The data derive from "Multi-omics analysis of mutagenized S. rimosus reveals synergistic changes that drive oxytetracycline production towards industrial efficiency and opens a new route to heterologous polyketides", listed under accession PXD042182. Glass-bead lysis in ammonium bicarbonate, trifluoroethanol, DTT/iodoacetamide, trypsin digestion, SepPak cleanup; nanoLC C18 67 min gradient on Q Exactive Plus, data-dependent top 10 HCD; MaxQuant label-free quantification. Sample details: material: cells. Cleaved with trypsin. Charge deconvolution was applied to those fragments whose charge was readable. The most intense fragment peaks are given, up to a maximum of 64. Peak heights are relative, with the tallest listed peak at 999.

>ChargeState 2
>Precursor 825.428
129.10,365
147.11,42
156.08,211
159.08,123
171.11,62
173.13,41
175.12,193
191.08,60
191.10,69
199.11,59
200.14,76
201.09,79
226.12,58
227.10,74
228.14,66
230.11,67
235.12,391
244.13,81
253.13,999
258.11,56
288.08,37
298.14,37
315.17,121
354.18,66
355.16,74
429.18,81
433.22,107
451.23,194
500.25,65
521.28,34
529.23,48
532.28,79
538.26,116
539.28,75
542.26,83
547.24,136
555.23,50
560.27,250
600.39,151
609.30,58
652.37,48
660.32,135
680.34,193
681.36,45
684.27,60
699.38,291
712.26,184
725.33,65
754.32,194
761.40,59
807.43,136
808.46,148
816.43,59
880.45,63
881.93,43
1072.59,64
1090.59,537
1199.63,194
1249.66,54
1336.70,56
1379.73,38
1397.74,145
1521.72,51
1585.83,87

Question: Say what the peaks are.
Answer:
y1	156.08
internal SA	159.08
internal VA	171.11
internal PT	199.11
b2	200.14
internal AAS	230.11
y2-H2O	235.12
y2	253.13
b3-NH3	298.14
b3	315.17
y3	354.18
y4-H2O	433.22
y4	451.23
b11++	521.28
a6	532.28
y5	538.26
b6-H2O	542.26
b6	560.27
y6	609.30
y7	680.34
y8-H2O	761.40
prec-H2O++	816.43
y9	880.45
y11-H2O	1072.59
y11	1090.59
b13	1199.63
b15-H2O	1379.73
b15	1397.74

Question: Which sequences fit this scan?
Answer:
- KADSSAPLTVAASPTPH [99%]